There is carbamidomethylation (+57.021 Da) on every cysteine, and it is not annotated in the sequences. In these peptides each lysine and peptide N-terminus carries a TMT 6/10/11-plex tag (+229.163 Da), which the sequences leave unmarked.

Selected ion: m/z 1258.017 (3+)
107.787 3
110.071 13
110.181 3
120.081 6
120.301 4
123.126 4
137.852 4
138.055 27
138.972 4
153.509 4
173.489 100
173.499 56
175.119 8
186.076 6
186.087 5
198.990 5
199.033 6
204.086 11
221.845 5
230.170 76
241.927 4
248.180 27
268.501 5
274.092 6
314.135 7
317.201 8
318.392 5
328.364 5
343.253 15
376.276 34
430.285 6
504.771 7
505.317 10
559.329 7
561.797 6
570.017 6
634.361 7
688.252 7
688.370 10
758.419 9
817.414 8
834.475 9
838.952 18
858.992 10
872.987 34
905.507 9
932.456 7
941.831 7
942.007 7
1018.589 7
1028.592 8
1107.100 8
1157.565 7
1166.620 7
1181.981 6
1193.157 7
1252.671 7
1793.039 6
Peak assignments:
  376.276 y1 +K
  505.317 y2 +E
  634.361 y3 +E
  834.475 y5 +SL
  905.507 y6 +A
  1018.589 y7 +L
  1193.157 y17++
  317.201 b1 +S
  430.285 b2 +L
  559.329 b3 +E
  688.370 b4 +E
  817.414 b5 +E
  872.987 b11++
  1107.100 b15++
  230.170 whole tag
Matches:
* SLEEENLETLKPLEEGNQELLASLEEK	high, 99%
Chemical formula: C156[13C]12H278N35[15N]3O58
Theoretical neutral mass: 3771.0286 Da
Matched intensity: 34%
Precursor neutral mass: 3771.029 Da
Residues the ladder does not order: N6-L10, P12-E15, G16-L20, S23-L24

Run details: The sample was prepared from Sus scrofa domesticus. Conditions of this sample: strain: Large White; material: myocardial tissue. The digesting enzyme was trypsin. For these measurements the instrument was Orbitrap Fusion and fragmentation was done by HCD.